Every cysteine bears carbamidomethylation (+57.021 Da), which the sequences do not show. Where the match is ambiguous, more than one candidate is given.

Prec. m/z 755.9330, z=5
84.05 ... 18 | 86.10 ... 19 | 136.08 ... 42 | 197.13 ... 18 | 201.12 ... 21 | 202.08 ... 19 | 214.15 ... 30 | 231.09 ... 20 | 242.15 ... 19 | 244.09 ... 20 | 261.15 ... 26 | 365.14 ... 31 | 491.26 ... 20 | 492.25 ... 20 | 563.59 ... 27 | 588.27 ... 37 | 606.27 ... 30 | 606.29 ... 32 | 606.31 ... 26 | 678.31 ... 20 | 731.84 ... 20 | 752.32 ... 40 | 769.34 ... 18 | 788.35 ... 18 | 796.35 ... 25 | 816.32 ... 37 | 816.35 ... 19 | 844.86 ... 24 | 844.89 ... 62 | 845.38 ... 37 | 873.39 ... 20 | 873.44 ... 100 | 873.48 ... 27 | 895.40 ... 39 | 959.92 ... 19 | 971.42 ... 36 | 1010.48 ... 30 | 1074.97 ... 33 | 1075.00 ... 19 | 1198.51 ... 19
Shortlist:
1. QISYNYSDLDQSNVTEETPEGEEHHPVADTENK (highly likely, 90%)
Modifications: none; Formula: C158H235N43O65; From protein: SERPINE1 mRNA-binding protein 1 (SERBP1, Q8NC51); Position in protein: 241-273; Taxon: Homo sapiens; Observed mass: 3774.629 Da; Order taken from the database: Q1-I2, S3-Y4, S7-D8, L9-V14, T15-E16, G21-H24, P26-A28, D29-E31, N32-K33
Interpreted peaks:
84.05,immonium E-18
86.10,immonium L/I
136.08,immonium Y
197.13,internal PV
201.12,internal IS
202.08,internal SN
214.15,a2
242.15,b2
261.15,y2
365.14,internal SYN
492.25,b4
563.59,y15^3
588.27,b5-18
606.27,y5
606.29,b5
731.84,y13^2
752.32,precursor-18^5
769.34,b6
796.35,y14^2
844.89,y15^2
873.44,y8
895.40,y16^2
959.92,y17^2
971.42,b8
1010.48,y9
1074.97,y19^2

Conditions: Sample source (organism): Homo sapiens. Sample details: strain: 414C2 induced pluripotent stem cell line; material: cells. The enzyme used for digestion was trypsin. Data acquired on TripleTOF 5600.